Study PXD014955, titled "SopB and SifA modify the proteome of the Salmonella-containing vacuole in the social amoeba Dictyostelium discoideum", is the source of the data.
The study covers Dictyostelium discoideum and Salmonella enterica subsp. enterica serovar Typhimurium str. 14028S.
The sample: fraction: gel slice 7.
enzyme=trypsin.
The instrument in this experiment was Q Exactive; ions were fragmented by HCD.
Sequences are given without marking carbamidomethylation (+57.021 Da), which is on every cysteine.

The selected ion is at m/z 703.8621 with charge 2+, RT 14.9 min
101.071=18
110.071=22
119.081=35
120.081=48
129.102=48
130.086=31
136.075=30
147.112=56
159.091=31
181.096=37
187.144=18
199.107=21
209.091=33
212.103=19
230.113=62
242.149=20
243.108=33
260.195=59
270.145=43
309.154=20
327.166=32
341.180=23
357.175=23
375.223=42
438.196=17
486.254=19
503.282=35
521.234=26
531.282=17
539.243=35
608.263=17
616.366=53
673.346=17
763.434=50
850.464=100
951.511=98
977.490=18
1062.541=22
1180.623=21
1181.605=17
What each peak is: y1 +K at 147.11 | y2 +L at 260.20 | y3 +D at 375.22 | y4 +Q at 503.28 | y5 +L at 616.37 | y6 +F at 763.43 | y7 +S at 850.46 | y8 +T at 951.51 | y10 +TQ at 1180.62 | y1-18 at 129.10 | y1-17 at 130.09 | y4-17 at 486.25 | y9-17 at 1062.54 | y9-18(2+) at 531.28 | b2-18 at 209.09 | b4-18 at 438.20 | b5-18 at 539.24 | a2 at 199.11 | int(TQ-18) at 212.10 | int(TQ) at 230.11 | int(LQ) at 242.15 | int(PTQ-18) at 309.15 | int(PTQ) at 327.17 | int(LQD) at 357.18 | immonium Q at 101.07 | immonium F at 120.08
Peptide: EPTQTSFLQDLK (99%)
Chemical formula: C62H99N15O22; Theoretical neutral mass: 1405.7089 Da; Precursor mass error: +0.5 ppm; Share of listed intensity explained: 73%; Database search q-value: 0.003; From protein: Large ribosomal subunit protein uL10 (rplp0, P22685); Residues: 130-141; Taxon: Dictyostelium discoideum; Precursor neutral mass: 1405.710 Da; Residues whose order the peaks leave open: E1-P2, T3-Q4